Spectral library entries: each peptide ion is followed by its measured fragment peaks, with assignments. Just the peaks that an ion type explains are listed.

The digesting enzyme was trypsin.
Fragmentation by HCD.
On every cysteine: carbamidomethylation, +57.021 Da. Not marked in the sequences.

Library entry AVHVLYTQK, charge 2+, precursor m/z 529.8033
143.117 = 355 "a2+" / 147.112 = 304 "y1+" / 171.113 = 63 "b2+" / 209.139 = 388 "int. VH-CO" / 212.103 = 58 "int. TQ-H2O" /
230.113 = 89 "int. TQ" / 237.134 = 488 "int. VH" / 257.159 = 89 "y2-H2O+" / 258.144 = 268 "y2-NH3+" / 275.171 = 72 "y2+" /
277.156 = 47 "int. LY" / 290.160 = 273 "b3-H2O+" / 308.171 = 999 "b3+" / 350.218 = 62 "int. HVL" / 376.218 = 342 "y3+" /
379.244 = 76 "a4+" / 407.237 = 363 "b4+" / 444.749 = 761 "y7++" / 445.251 = 835 "y7++ M+1" / 513.279 = 77 "int. HVLY" /
520.325 = 303 "b5+" / 539.283 = 247 "y4+" / 635.328 = 56 "y5-NH3+" / 652.364 = 724 "y5+" / 683.384 = 186 "b6+" /
751.434 = 681 "y6+" / 766.428 = 64 "b7-H2O+" / 888.495 = 70 "y7+"
Posterior probability: 99%

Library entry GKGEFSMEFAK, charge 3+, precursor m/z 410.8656
147.113 = 664 "y1+" / 186.123 = 221 "b2+" / 200.139 = 134 "y2-H2O+" / 218.150 = 728 "y2+" / 334.139 = 103 "int. GEF" /
348.122 = 91 "int. SME" / 354.176 = 91 "b4-H2O+" / 365.219 = 656 "y3+" / 372.188 = 247 "b4+" / 408.160 = 101 "int. MEF" /
476.251 = 550 "y4-H2O+" / 491.263 = 91 "a5+" / 494.260 = 999 "y4+" / 519.256 = 189 "b5+" / 588.275 = 185 "b6-H2O+" /
606.283 = 294 "b6+" / 625.300 = 536 "y5+" / 694.319 = 79 "y6-H2O+" / 712.333 = 273 "y6+"
Posterior probability: 99%

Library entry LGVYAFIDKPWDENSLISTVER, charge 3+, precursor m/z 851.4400
171.113 = 147 "b2+" / 175.119 = 121 "y1+" / 191.118 = 62 "int. AF-CO" / 207.113 = 72 "int. YA-CO" / 219.113 = 118 "int. AF" /
233.164 = 98 "int. FI-CO" / 235.107 = 141 "int. YA" / 235.143 = 98 "int. VY-CO" / 244.129 = 236 "y4-NH3++" / 261.161 = 71 "int. FI" /
263.138 = 61 "int. VY" / 270.180 = 306 "b3+" / 284.139 = 61 "int. PW" / 320.159 = 159 "int. GVY" / 334.176 = 62 "int. VYA" /
376.186 = 127 "int. FID" / 382.173 = 171 "int. YAF" / 391.198 = 150 "int. GVYA" / 399.164 = 74 "int. PWD" / 403.231 = 64 "y3+" /
433.244 = 51 "b4+" / 447.224 = 55 "int. AFID" / 476.287 = 111 "a5+" / 504.279 = 219 "b5+" / 528.210 = 63 "int. PWDE" /
591.309 = 632 "y5+" / 623.354 = 57 "a6+" / 651.350 = 97 "b6+" / 704.392 = 627 "y6+" / 764.872 = 51 "y13-NH3++" /
773.381 = 170 "y13++" / 817.477 = 247 "y7+" / 828.918 = 56 "y14-NH3++" / 837.424 = 166 "y14++" / 894.945 = 103 "y15++" /
904.508 = 267 "y8+" / 951.485 = 84 "y16++" / 951.985 = 124 "y16++ M+1" / 1016.500 = 81 "b18-NH3++" / 1018.553 = 191 "y9+" /
1025.020 = 139 "b18++" / 1025.516 = 225 "b18++ M+1" / 1060.538 = 161 "y18++" / 1142.064 = 118 "y19++" / 1147.591 = 226 "y10+" /
1262.619 = 202 "y11+" / 1448.687 = 109 "y12+" / 1528.719 = 105 "y13-NH3+" / 1545.753 = 999 "y13+"
Posterior probability: 99%

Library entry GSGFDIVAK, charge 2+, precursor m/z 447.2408
145.060 = 514 "b2+" / 147.113 = 519 "y1+" / 177.102 = 478 "int. GF-CO" / 184.071 = 316 "b3-H2O+" / 185.165 = 62 "int. IV-CO" /
200.139 = 153 "y2-H2O+" / 201.123 = 231 "y2-NH3+" / 205.097 = 153 "int. GF" / 213.159 = 30 "int. IV" / 218.149 = 928 "y2+" /
229.118 = 211 "int. DI" / 263.101 = 120 "int. FD" / 292.131 = 29 "int. SGF" / 317.218 = 639 "y3+" / 320.123 = 570 "int. GFD" /
328.186 = 215 "int. DIV" / 346.703 = 87 "y6++" / 376.185 = 107 "int. FDI" / 399.224 = 85 "int. DIVA" / 430.302 = 443 "y4+" /
433.207 = 333 "int. GFDI" / 438.235 = 167 "precursor-H2O++" / 545.328 = 999 "y5+" / 559.247 = 164 "b6-H2O+" / 692.396 = 415 "y6+" /
749.417 = 998 "y7+"
Posterior probability: 99%

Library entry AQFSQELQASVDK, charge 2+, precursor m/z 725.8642
147.112 = 64 "y1+" / 172.108 = 28 "a2+" / 183.077 = 501 "b2-NH3+" / 200.103 = 999 "b2+" / 207.112 = 35 "int. FS-CO" /
216.098 = 67 "int. SQ" / 235.107 = 37 "int. FS" / 258.109 = 41 "int. QE" / 262.139 = 220 "y2+" / 345.142 = 36 "int. SQE" /
347.171 = 105 "b3+" / 361.209 = 59 "y3+" / 416.196 = 31 "b4-H2O+" / 434.204 = 33 "b4+" / 448.241 = 371 "y4+" /
492.212 = 32 "int. FSQE" / 519.280 = 410 "y5+" / 630.314 = 168 "y6-NH3+" / 647.333 = 204 "y6+" / 760.425 = 345 "y7+" /
871.460 = 59 "y8-H2O+" / 889.462 = 414 "y8+" / 1000.501 = 132 "y9-NH3+" / 1017.515 = 205 "y9+" / 1104.548 = 482 "y10+" /
1234.605 = 103 "y11-NH3+" / 1251.616 = 566 "y11+"
Posterior probability: 99%